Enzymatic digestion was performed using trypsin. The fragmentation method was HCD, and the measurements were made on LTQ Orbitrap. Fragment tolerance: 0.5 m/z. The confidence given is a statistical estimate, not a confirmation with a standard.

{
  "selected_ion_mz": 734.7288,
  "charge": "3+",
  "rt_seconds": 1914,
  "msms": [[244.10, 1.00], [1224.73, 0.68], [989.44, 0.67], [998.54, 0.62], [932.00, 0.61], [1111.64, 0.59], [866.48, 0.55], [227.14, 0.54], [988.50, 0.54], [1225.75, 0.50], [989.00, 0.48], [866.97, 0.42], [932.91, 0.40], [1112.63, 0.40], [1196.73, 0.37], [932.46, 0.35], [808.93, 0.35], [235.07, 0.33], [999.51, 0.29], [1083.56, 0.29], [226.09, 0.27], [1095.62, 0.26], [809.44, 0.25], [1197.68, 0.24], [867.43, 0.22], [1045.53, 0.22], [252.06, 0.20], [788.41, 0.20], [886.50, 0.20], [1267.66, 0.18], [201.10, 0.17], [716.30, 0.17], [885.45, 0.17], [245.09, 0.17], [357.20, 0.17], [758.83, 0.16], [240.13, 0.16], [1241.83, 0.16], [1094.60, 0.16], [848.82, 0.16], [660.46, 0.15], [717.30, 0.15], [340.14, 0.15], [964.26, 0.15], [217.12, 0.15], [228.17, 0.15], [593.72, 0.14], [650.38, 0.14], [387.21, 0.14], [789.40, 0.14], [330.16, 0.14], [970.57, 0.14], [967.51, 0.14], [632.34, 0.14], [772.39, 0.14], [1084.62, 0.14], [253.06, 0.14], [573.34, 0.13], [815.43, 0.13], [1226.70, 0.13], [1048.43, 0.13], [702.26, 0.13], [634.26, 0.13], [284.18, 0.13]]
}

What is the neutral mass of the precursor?
2201.165 Da. Working: subtract the proton mass 1.00728 from the m/z, then multiply by 3.

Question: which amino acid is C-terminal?
R = arginine.

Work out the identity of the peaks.
  573.34 y5
  660.46 y6 +S
  1111.64 y10
  1267.66 y11 +R
  634.26 y11^2
  758.83 y13^2 +TF
  808.93 y14^2 +T
  866.48 y15^2 +D
  932.00 y16^2 +M
  988.50 y17^2 +L
  1045.53 y18^2 +L
  227.14 b2 +LL
  340.14 b3 +L
  772.39 b13^2
  815.43 b14^2 +S
  964.26 b17^2 +LLA
  330.16 y3-NH3
  788.41 y7 or b7
  1112.63 y10 isotope

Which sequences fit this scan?
LLLMDTTFRDAHQSLLATR (confident, 99%)

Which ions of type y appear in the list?
y5, y6, y10, y11, y13, y14, y15, y16, y17 and y18.

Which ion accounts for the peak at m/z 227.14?
The peak at m/z 227.14 is assigned to b2, which represents the first 2 residues (LL), charge 1+.

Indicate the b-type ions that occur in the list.
b2, b3, b13, b14 and b17.